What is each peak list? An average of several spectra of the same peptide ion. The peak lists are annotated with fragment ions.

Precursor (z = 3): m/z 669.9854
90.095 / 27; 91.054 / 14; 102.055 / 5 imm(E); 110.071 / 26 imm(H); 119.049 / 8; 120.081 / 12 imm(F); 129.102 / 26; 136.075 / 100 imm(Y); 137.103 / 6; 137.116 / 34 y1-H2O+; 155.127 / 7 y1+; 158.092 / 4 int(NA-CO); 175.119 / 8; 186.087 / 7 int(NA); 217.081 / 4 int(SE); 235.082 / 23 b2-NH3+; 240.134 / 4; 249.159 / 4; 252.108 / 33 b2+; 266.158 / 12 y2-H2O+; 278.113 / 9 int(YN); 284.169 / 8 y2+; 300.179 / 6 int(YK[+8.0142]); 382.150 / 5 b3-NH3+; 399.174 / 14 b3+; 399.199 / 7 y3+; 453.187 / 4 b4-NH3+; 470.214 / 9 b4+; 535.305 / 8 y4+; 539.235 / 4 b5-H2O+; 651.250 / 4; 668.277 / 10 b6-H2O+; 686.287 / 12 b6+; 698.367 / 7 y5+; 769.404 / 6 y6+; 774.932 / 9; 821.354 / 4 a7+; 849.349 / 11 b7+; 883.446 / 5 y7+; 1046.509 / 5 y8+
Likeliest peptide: NHFASEYIYNAYK[+8.0142]DEK[+8.0142]
Certainty: confident
Modified residues: a heavy SILAC label on K13 and a heavy SILAC label on K16; Chemical formula: C79[13C]12H126N18[15N]4O29; Protein match: Bifunctional aldehyde-alcohol dehydrogenase AdhE (adhE, P0A9Q7); Protein's organism: Escherichia coli

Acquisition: The sample is from Escherichia coli. Which fragmentation method? HCD.